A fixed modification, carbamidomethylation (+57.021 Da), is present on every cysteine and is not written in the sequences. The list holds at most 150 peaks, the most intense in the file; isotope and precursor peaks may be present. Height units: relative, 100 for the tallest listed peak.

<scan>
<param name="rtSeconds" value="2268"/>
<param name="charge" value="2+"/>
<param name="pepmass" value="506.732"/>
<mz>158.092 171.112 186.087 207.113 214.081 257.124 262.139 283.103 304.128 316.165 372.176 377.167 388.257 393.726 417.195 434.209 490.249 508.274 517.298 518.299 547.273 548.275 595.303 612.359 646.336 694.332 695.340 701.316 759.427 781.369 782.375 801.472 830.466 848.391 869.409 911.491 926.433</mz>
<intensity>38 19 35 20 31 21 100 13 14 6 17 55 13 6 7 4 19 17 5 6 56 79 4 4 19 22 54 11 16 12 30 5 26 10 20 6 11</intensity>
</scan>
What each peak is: [(262.139, "y2"), (377.167, "y3"), (490.249, "y4"), (547.273, "y5"), (694.332, "y6"), (781.369, "y7"), (214.081, "b3-H2O")]
Call: SGSSFGIDDK
Confidence in the match: 0.99
PTMs: none
Calculated mass: 1011.4509 Da
Intensity explained: 36%
Backbone bonds with an ion: 6 of 9
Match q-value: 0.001

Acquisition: The sample was taken from Salmo salar. Recorded for this sample: material: blood plasma. The protease used was trypsin. MS instrument: Q Exactive.